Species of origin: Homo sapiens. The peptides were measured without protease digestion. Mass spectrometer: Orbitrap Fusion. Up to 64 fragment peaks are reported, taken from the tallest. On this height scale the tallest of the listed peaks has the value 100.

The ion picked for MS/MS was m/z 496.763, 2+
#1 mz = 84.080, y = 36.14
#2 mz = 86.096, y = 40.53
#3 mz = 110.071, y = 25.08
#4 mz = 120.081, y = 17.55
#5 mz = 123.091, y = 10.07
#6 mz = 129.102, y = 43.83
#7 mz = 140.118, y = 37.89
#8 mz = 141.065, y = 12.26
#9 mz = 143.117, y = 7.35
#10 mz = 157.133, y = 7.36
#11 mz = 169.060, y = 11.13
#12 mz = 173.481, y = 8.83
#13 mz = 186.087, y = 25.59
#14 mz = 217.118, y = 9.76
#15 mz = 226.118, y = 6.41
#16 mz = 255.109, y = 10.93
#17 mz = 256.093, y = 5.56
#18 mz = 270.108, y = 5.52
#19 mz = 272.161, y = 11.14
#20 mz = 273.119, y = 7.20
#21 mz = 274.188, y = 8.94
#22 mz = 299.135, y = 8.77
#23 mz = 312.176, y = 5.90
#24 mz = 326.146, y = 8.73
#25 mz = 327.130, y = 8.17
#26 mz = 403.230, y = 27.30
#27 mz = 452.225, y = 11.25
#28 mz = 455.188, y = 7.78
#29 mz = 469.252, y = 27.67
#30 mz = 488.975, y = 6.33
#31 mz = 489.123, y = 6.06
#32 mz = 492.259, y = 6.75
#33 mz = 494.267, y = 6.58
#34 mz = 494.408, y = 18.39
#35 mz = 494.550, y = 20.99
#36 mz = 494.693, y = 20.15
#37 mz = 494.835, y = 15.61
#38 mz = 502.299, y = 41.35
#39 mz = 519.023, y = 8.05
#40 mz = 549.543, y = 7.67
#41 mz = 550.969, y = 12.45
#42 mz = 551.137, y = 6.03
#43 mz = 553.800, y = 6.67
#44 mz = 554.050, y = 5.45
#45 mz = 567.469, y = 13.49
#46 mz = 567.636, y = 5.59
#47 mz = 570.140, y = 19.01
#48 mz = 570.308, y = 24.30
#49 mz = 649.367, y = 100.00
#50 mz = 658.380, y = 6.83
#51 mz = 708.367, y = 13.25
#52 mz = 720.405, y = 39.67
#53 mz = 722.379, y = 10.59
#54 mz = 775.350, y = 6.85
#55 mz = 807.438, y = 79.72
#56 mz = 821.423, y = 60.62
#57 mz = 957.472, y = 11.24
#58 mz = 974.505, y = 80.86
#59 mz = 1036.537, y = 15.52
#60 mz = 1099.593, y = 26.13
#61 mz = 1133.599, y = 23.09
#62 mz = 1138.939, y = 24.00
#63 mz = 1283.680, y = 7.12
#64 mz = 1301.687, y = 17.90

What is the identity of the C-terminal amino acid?
V, that is, valine.

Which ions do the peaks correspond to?
  274.19 y2 +RV
  403.23 y3 +E
  502.30 y4 +V
  649.37 y5 +F
  720.41 y6 +A
  807.44 y7 +S
  186.09 b2 +AN
  273.12 b3 +S
  169.06 b2-NH3
  255.11 b3-H2O
  256.09 b3-NH3
  326.15 b4-H2O
  327.13 b4-NH3
  120.08 imm F

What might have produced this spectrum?
ANSAFVERV (confidence 99%)

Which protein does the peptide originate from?
Heat shock protein HSP 90-beta (HSP90AB1, P08238), residues 495 to 503 (shared; other genes: 1).

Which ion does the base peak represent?
For m/z 649.367, the assignment is y5: the last 5 residues (FVERV), charge 1+.